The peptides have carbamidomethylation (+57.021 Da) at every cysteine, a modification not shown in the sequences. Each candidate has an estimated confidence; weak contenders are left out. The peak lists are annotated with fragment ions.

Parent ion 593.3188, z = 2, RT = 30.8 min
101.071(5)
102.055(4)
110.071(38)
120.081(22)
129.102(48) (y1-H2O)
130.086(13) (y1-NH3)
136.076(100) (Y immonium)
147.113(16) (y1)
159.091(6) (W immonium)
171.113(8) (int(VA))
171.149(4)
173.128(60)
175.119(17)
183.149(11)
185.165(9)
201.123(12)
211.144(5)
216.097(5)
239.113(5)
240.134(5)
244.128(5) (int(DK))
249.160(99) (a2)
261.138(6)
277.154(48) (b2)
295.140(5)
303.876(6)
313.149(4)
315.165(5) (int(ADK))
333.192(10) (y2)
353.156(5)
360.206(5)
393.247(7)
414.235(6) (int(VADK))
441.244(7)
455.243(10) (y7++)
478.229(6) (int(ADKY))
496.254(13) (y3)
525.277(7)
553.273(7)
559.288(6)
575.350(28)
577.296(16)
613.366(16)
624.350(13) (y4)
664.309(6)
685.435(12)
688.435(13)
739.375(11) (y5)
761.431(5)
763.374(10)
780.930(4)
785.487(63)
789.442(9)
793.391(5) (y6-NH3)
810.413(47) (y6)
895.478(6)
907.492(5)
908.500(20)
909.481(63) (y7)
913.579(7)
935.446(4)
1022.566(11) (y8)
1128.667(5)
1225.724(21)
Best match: YLVADKYWK - 99%
PTMs: none
Elemental formula: C59H84N12O14
Calculated mass: 1184.6230 Da
Mass error: +0.0 ppm
Bonds covered: 8 of 8
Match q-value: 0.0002
Species: Homo sapiens
Stretches of unproven order: none

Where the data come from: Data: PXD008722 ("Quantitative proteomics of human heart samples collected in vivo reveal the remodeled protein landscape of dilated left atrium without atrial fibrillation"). Derived from Homo sapiens. Sample details: material: right atrium biopsy; clinical group: mitral valve regurgitation; fraction: 5. Proteolysis was carried out with trypsin. MS instrument: Q Exactive | fragmentation: HCD.